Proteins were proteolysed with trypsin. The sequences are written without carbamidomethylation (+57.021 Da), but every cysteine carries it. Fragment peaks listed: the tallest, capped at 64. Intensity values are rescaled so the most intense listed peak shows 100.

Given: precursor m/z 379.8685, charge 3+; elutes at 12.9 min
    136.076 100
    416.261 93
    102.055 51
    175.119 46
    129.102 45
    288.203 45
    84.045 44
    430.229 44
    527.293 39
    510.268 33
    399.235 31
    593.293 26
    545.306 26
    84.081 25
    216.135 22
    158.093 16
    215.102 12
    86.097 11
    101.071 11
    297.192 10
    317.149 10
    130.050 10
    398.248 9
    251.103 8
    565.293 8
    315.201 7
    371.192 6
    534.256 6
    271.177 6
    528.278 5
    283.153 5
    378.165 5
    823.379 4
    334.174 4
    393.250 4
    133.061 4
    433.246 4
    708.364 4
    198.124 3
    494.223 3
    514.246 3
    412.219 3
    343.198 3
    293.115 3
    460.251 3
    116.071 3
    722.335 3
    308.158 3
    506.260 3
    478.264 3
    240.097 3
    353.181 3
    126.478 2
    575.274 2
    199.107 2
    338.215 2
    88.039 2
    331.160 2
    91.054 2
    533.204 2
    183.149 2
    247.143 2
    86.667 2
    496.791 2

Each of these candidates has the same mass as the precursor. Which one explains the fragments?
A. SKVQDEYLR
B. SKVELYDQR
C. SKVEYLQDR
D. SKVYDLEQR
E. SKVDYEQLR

Select E (SKVDYEQLR).

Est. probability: 99%
Peaks accounted for: 136.076 -> Y immonium | 416.261 -> y3 | 102.055 -> E immonium | 175.119 -> y1 | 288.203 -> y2 | 84.045 -> E-H2O immonium | 430.229 -> b4 | 527.293 -> y4-H2O | 399.235 -> y3-NH3 | 593.293 -> b5 | 545.306 -> y4 | 84.081 -> K-NH3 immonium | 216.135 -> b2 | 158.093 -> y1-NH3 | 215.102 -> internal VD | 86.097 -> L/I immonium | 101.071 -> Q immonium | 297.192 -> b3-H2O | 398.248 -> y3-H2O | 315.201 -> b3 | 371.192 -> internal EQL | 534.256 -> internal YEQL | 271.177 -> y2-NH3 | 528.278 -> y4-NH3 | 378.165 -> internal VDY | 708.364 -> y5 | 198.124 -> b2-H2O | 412.219 -> b4-H2O | 343.198 -> internal KVD | 293.115 -> internal YE | 722.335 -> b6 | 308.158 -> y7+++ | 506.260 -> internal KVDY | 353.181 -> internal EQL-H2O | 199.107 -> b2-NH3 | 88.039 -> D immonium